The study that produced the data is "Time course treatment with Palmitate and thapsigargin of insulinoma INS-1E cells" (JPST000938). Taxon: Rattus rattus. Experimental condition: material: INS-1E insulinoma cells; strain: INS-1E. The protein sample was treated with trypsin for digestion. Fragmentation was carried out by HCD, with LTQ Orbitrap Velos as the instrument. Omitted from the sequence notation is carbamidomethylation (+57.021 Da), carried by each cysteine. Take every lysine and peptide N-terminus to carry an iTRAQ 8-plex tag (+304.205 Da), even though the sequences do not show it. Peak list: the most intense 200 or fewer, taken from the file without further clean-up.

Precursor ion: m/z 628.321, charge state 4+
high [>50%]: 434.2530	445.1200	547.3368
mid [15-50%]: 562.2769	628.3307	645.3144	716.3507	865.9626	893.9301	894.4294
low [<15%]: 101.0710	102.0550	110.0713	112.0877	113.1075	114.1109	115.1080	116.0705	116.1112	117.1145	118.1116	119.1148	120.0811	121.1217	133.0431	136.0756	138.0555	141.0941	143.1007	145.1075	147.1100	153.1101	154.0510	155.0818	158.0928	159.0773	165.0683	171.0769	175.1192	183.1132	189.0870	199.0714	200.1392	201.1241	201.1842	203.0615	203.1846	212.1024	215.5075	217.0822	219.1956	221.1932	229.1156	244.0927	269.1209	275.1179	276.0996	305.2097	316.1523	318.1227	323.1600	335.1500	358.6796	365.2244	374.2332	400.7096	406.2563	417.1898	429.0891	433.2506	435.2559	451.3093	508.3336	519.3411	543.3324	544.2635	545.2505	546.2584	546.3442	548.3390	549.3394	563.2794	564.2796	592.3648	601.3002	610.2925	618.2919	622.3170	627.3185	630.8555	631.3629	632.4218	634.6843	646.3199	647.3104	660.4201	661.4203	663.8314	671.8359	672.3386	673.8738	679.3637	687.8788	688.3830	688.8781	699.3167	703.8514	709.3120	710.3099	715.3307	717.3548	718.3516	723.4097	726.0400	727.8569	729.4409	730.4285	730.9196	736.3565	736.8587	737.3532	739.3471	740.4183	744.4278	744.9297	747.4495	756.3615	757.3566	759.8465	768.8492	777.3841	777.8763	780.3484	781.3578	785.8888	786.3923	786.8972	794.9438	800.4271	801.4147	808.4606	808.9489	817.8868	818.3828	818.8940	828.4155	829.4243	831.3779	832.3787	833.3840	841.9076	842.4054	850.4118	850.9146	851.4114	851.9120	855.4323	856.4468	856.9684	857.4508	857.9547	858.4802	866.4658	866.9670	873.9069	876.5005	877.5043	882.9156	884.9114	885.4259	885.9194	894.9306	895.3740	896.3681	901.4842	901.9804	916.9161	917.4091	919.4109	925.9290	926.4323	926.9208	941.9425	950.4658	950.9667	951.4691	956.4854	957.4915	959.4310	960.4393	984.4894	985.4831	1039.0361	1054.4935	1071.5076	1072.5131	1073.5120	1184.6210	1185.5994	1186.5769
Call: EILSEVERNLQDAM[+15.9949]QVCR (confidence 0.99)
Monoisotopic mass: 2509.2572 Da
Source protein: T-complex protein 1 subunit gamma (Cct3, Q6P502)
Protein positions: 382-399
Residues the ladder does not order: V6-R8
Marked peaks: 101.07 imm. Q | 102.06 imm. E | 112.09 imm. R-NH3 | 113.11 reporter ion | 114.11 reporter ion | 115.11 reporter ion | 116.11 reporter ion | 117.11 reporter ion | 118.11 reporter ion | 119.11 reporter ion | 121.12 reporter ion | 133.04 imm. C(cam) | 158.09 y1-NH3 | 175.12 y1 | 183.11 int. LS-H2O | 189.09 int. SE-CO | 199.07 int. SE-H2O | 201.12 int. LS | 217.08 int. SE | 229.12 int. EV | 244.09 int. QD | 276.10 int. M[+15.9949]Q | 305.21 tag ion | 316.15 int. SEV | 318.12 y2-NH3 | 335.15 y2 | 406.26 a1 | 417.19 y3-NH3 | 434.25 b1 | 435.26 b1 isotope | 519.34 a2 | 544.26 y4-H2O | 545.25 y4-NH3 | 546.26 y4-NH3 isotope | 547.34 b2 | 548.34 b2 isotope | 549.34 b2 2nd isotope | 562.28 y4 | 563.28 y4 isotope | 564.28 y4 2nd isotope | 630.86 b8++ | 631.36 b8++ isotope | 632.42 a3 | 645.31 y5-CH4SO | 646.32 y5-CH4SO isotope | 660.42 b3 | 661.42 b3 isotope | 679.36 b9-NH3++ | 687.88 b9++ | 688.38 b9++ isotope | 688.88 b9++ 2nd isotope | 709.31 y5 | 710.31 y5 isotope | 716.35 y6-CH4SO | 717.35 y6-CH4SO isotope | 718.35 y6-CH4SO 2nd isotope | 729.44 b4-H2O | 744.43 b10++ | 744.93 b10++ isotope | 747.45 b4 | 759.85 y12-NH3++ | 780.35 y6 | 781.36 y6 isotope | 785.89 y13-CH4SO++ | 786.39 y13-CH4SO++ isotope | 786.90 y13-CH4SO++ 2nd isotope | 808.46 b11++ | 808.95 b11++ isotope | 817.89 y13++ | 818.38 y13++ isotope | 818.89 y13++ 2nd isotope | 831.38 y7-CH4SO | 832.38 y7-CH4SO isotope | 833.38 y7-CH4SO 2nd isotope | 856.97 b12-H2O++ | 857.45 b12-NH3++ | 857.95 b12-NH3++ isotope | 858.48 b5-H2O | 865.96 b12++ | 866.47 b12++ isotope | 866.97 b12++ 2nd isotope | 873.91 y14-NH3++ | 876.50 b5 | 877.50 b5 isotope | 893.93 y15-CH4SO++ | 894.43 y15-CH4SO++ isotope | 894.93 y15-CH4SO++ 2nd isotope | 895.37 y7 | 896.37 y7 isotope | 901.48 b13++ | 901.98 b13++ isotope | 916.92 y15-H2O++ | 917.41 y15-NH3++ | 925.93 y15++ | 926.43 y15++ isotope | 926.92 y15++ 2nd isotope | 959.43 y8-CH4SO | 960.44 y8-CH4SO isotope | 1039.04 b15++ | 1072.51 y9-CH4SO | 1073.51 y9-CH4SO isotope | 1186.58 y10-CH4SO